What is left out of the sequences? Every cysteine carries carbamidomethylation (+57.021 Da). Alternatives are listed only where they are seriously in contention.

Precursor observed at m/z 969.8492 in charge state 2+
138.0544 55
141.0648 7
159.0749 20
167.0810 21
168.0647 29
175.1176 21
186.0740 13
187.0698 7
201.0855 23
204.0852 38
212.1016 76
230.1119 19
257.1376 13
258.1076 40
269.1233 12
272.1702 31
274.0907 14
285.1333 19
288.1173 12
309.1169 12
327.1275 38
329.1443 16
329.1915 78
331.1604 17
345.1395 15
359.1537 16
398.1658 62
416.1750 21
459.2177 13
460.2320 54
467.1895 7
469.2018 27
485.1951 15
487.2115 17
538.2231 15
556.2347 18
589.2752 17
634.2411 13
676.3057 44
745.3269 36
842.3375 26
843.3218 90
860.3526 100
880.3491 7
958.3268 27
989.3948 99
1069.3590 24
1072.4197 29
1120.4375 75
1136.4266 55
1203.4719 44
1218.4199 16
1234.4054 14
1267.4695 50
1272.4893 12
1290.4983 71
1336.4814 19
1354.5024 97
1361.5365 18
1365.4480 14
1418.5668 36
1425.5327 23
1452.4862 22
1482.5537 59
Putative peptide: ASAEGASMM[+15.9949]EDS[+79.9663]SEMGPR
Confidence in the match: 0.70
Could also be: ASAEGASM[+15.9949]MEDS[+79.9663]SEMGPR 0.20; ASAEGASM[+15.9949]MEDSS[+79.9663]EMGPR 0.05
Positional isomers that this scan does not fully resolve.
Precursor neutral mass: 1937.684 Da
Assigned peaks (top candidate):
- 860.3526: y8-H3PO4
- 989.3948: y9-H3PO4
- 1354.5024: y12-H3PO4
- 329.1915: y3
- 212.1016: b3-H2O
- 398.1658: b5-H2O
- 1482.5537: y14-H3PO4
- 1136.4266: y10-H3PO4
- 460.2320: y4
- 1267.4695: y11-H3PO4
- 676.3057: y6
- 258.1076: internal-AEG
- 745.3269: y7-H3PO4
- 272.1702: y2
- 958.3268: y8
- 469.2018: b6-H2O
- 1069.3590: y9-H2O
- 201.0855: internal-AE
- 1425.5327: y13-H3PO4
- 1452.4862: y12
- 416.1750: b5
- 175.1176: y1
- 159.0749: b2
- 230.1119: b3
- 556.2347: b7-H2O
- 589.2752: y5
- 331.1604: a4
- 487.2115: b6
- 359.1537: b4
- 329.1443: internal-AEGA
- 345.1395: internal-SAEG
- 1365.4480: y11
- 1234.4054: y10
- 459.2177: a6
- 634.2411: y11-H3PO4++
- 288.1173: internal-SAE
- 187.0698: internal-EG
- 141.0648: b2-H2O

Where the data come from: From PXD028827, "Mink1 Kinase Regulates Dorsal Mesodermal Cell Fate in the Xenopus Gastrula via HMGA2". This sample is of Xenopus tropicalis origin. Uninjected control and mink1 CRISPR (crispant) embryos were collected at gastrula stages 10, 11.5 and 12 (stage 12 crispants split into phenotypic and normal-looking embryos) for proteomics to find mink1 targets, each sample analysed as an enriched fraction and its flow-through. Experimental condition: material: whole embryo lysate, soluble fraction; genotype: mink1 crispant; treatment: Cas9 with mink1 sgRNA injection; time: stage 10. Spectrometer: LTQ Orbitrap Elite.